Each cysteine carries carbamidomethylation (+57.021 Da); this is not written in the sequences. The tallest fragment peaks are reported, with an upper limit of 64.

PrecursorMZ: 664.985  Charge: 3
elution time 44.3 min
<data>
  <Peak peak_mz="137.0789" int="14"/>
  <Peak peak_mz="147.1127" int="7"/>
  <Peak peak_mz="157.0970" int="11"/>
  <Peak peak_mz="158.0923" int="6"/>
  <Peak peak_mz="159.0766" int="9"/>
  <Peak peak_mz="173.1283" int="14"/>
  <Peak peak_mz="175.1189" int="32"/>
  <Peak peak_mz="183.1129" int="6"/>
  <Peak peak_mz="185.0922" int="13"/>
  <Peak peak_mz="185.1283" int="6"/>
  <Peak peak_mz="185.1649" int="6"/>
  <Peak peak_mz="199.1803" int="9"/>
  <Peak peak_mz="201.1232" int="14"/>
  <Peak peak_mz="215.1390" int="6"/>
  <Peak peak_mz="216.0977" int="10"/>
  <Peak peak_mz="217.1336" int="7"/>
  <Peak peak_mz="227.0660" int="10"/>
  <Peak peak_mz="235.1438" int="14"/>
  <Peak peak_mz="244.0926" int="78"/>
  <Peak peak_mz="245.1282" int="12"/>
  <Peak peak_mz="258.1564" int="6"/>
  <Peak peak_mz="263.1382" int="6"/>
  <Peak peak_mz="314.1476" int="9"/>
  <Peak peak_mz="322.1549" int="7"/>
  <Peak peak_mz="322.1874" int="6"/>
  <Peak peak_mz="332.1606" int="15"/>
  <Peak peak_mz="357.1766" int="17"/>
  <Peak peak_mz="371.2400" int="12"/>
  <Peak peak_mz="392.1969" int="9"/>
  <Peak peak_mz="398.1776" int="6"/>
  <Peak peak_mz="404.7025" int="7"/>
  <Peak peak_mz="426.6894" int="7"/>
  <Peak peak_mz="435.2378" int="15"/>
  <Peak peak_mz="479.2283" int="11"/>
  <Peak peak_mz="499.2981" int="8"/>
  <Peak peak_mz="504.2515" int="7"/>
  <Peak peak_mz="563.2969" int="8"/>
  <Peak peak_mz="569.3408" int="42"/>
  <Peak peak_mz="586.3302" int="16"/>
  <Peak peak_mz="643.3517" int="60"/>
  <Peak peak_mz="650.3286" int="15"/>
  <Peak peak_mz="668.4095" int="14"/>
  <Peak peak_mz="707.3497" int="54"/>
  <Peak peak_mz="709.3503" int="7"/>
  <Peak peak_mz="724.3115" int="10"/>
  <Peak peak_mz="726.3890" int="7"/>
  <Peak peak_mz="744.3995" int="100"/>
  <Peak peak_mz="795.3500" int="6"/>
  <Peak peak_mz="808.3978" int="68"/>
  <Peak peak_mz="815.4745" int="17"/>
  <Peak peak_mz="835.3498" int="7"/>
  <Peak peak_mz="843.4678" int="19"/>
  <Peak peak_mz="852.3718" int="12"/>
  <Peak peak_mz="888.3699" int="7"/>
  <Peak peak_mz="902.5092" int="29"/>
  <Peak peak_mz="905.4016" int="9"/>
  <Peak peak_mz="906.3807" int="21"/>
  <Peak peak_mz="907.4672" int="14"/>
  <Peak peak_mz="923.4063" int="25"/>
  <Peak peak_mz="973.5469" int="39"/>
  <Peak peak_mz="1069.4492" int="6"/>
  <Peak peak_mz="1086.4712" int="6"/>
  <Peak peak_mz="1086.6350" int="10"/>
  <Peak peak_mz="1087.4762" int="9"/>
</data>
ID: SPFFMNAGAYVTGSQLM[+15.9949]R (99%)
Elemental formula: C88H133N23O26S2 | Explained intensity: 58% | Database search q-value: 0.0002
Peak labels:
- y7-CH4SO, 744.3995
- y7, 808.3978
- y6-CH4SO, 643.3517
- y6, 707.3497
- y1, 175.1189
- b9, 923.4063
- b9-NH3, 906.3807
- y8-CH4SO, 843.4678
- y5-CH4SO, 586.3302
- y5, 650.3286
- y3, 435.2378
- b3, 332.1606
- y8, 907.4672
- b2, 185.0922
- b8, 852.3718
- y3-CH4SO, 371.2400
- b4, 479.2283
- a2, 157.0970
- b6, 724.3115
- b9-H2O, 905.4016
- PFF internal, 392.1969
- b3-H2O, 314.1476
- y4, 563.2969
- y4-CH4SO, 499.2981
- y2, 322.1549
- b8-NH3, 835.3498
- y7²⁺, 404.7025
- y2-CH4SO, 258.1564
- b7, 795.3500
- b10, 1086.4712
- b10-NH3, 1069.4492
- y1-NH3, 158.0923

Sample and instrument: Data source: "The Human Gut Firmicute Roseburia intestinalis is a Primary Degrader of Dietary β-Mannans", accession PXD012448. The specimen is from Roseburia intestinalis L1-82. Sample details: strain: L1-82; genome: PRJNA30005; medium: YCFA with 0.5% acetylated galactoglucomannan; time: mid-exponential phase. Digest: trypsin. How were the spectra acquired? On Q Exactive, using HCD.